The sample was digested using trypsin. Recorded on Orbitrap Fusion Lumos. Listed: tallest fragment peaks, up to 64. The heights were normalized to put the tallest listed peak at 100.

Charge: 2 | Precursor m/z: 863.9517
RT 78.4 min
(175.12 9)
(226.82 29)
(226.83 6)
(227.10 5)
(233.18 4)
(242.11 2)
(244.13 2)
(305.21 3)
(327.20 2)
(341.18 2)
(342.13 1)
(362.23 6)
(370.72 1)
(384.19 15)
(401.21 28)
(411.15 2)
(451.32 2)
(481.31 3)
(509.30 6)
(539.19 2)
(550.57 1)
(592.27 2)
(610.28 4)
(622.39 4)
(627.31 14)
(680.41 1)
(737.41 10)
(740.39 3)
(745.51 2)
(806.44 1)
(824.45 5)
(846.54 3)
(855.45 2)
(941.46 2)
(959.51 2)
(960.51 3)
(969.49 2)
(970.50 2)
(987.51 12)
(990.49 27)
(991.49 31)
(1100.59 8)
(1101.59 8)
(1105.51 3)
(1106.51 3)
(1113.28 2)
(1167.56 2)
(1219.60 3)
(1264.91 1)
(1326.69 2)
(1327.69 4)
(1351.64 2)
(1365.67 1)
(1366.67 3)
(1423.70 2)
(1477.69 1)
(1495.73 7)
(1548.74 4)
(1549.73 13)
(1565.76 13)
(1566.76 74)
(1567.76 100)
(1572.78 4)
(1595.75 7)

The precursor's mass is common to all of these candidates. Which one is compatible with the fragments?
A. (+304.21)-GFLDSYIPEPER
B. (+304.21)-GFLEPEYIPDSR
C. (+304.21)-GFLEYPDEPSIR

Candidate A.

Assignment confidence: near certain
Peak assignments: y8+i = 991.49; y3 = 401.21; y8 = 990.49; y3-NH3 = 384.19; y5 = 627.31; b6 = 987.51; b4 = 737.41; y1 = 175.12; b7+i = 1101.59; b7 = 1100.59; b1 = 362.23; b2 = 509.30; b5 = 824.45; y5-NH3 = 610.28; b3 = 622.39; y6 = 740.39; cleaved tag = 305.21; y9+i = 1106.51; a2 = 481.31; a6+i = 960.51; y9 = 1105.51; a6 = 959.51; b6-H2O+i = 970.50; b6-H2O = 969.49; b9 = 1326.69; y11 = 1365.67; b5-H2O = 806.44